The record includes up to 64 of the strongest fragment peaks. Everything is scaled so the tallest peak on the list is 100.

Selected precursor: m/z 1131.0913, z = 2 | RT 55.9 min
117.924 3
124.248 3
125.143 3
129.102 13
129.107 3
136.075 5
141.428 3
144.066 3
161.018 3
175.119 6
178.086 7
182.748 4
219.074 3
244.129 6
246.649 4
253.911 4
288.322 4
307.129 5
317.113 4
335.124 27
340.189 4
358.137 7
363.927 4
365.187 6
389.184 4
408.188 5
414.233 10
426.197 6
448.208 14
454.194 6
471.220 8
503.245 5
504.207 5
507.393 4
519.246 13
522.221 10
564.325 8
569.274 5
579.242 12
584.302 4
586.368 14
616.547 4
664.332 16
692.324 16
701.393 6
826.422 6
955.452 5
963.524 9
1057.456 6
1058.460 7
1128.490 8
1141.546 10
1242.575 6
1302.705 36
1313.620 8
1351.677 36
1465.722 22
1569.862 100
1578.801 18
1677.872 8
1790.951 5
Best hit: GNADLLVLNPIWEFDFNKR
Probability: 99%
Chemical formula: C105H157N27O29; Error: +1.8 ppm; Cleavages seen: 11 of 18; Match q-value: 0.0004; Neutral mass: 2260.168 Da
Interpreted peaks:
1351.677 → y10+
1465.722 → y11+
1578.801 → y12+
1141.546 → y8+
564.325 → y4+
1677.872 → y13+
471.220 → b5+
358.137 → b4+
826.422 → y6+
175.119 → y1+
454.194 → b5-NH3+
1790.951 → y14+
955.452 → y7+
584.302 → b6+
Probably mixed in: DYKDGIPGLPLEYVDIVAQR [z=2] - b4+ 522.221, b5+ 579.242, y5+ 586.368, b6+ 692.324, y6+ 701.393, y8+ 963.524, y11+ 1302.705, y14+ 1569.862

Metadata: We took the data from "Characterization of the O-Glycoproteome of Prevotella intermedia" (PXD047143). The sample derives from Prevotella intermedia ATCC 25611 = DSM 20706. Conditions of this sample: strain: ATCC 25611. Digestion was done with trypsin. Mass spectrometer used: Orbitrap Fusion Lumos.